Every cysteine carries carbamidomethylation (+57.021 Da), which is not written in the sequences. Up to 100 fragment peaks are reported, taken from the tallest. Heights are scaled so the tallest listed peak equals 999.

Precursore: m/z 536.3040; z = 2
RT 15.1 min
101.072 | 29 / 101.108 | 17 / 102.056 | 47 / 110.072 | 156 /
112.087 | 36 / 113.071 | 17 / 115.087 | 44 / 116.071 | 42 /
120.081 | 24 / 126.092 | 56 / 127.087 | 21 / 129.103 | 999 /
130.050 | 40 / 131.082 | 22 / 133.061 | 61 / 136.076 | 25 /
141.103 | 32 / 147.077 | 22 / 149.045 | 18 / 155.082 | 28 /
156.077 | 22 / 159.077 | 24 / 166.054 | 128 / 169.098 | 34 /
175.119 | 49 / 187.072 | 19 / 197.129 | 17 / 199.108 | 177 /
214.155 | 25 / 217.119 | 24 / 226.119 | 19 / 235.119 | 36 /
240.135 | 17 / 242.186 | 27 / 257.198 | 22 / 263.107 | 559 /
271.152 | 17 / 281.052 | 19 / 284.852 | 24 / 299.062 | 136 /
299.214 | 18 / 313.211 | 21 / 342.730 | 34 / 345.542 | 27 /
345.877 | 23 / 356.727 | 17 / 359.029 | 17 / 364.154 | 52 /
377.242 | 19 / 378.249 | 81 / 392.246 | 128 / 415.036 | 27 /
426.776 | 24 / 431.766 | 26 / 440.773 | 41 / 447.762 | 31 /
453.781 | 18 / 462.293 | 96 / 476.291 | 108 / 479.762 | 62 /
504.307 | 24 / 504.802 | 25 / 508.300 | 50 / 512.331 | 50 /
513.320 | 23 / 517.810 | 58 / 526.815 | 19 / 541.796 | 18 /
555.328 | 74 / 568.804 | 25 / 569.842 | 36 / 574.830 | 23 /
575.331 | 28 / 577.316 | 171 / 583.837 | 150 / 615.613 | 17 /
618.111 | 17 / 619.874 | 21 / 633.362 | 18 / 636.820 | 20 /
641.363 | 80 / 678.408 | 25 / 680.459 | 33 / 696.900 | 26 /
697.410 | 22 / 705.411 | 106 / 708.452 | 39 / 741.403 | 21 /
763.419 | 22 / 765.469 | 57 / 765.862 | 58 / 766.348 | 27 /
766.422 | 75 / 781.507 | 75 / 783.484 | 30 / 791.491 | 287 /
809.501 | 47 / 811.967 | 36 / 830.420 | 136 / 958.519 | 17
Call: IKNRPVTPM[Oxidation], almost certain
Modified residues: oxidation on M9; Calculated mass: 1070.5907 Da; Precursor mass error: +2.6 ppm; Share of listed intensity explained: 32%; Bonds covered: 6 of 8; Residues whose order the peaks leave open: N3-R4, P5-V6
Annotated peaks: 263.107 [y2] | 791.491 [b7-H2O] | 199.108 [y2-CH4SO] | 830.420 [y7] | 166.054 [y1] | 766.422 [y7-CH4SO] | 781.507 [a7] | 479.762 [y8++] | 364.154 [y3] | 512.331 [b4] | 809.501 [b7] | 102.056 [y1-CH4SO] | 708.452 [b6] | 112.087 [imm. R-NH3] | 680.459 [a6] | 447.762 [y8-CH4SO++] | 242.186 [b2] | 504.307 [parent-CH4SO++] | 453.781 [b8++] | 101.108 [imm. K] | 958.519 [y8]

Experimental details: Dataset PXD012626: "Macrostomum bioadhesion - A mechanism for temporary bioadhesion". Species sampled: Macrostomum lignano. Conditions of this sample: strain: DV1; material: tail tissue; extract: deglycosylated. Peptides were generated by digestion with Lys-N. Instrument: Q Exactive (fragmentation by HCD).